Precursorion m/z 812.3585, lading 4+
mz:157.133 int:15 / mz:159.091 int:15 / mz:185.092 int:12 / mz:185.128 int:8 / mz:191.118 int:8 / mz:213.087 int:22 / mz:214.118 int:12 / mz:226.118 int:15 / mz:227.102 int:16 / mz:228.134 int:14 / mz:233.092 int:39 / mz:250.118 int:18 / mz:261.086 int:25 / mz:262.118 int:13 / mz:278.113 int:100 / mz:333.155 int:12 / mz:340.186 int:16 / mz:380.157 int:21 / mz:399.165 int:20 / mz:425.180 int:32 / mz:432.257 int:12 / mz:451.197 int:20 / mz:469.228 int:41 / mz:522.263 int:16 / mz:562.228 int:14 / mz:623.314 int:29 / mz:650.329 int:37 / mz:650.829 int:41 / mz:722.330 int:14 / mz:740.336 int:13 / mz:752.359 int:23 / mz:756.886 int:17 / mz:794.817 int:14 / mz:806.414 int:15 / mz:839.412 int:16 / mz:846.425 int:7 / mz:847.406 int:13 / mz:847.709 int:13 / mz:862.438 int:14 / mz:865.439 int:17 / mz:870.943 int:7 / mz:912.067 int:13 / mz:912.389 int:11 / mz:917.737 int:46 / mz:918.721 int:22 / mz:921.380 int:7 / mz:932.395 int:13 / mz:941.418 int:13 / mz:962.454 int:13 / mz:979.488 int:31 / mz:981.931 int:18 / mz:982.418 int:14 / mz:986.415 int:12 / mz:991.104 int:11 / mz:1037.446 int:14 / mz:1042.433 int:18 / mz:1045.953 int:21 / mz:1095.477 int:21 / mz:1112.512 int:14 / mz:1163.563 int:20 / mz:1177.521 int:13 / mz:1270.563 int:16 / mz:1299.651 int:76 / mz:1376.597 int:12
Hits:
* YNFAPDWYVQVGAYEQNPSNLETGNGFK with a calcium ion in place of two protons (+37.947 Da) (unlocalised) (confidence 0.40)
Peaks accounted for:
278.11 → b2
425.18 → b3
979.49 → y9
623.31 → y6
261.09 → b2-NH3
752.36 → y7
1095.48 → y20++
1045.95 → y19++
399.17 → int. PDW
1163.56 → y11
981.93 → y18++
250.12 → a2
865.44 → y8
522.26 → y5
159.09 → immonium W
228.13 → int. VGA
562.23 → int. PDWY
1037.45 → y19-NH3++
962.45 → y9-NH3
932.40 → y17++
333.16 → int. NFA

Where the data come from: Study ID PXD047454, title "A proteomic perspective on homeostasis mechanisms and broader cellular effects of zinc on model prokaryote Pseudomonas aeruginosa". Source organism: Pseudomonas aeruginosa PAO1. Conditions of this sample: material: cells; medium: M9 minimal medium; time: 16 h (mid-log phase). The peptides result from digestion with trypsin. The mass spectrometer was Q Exactive.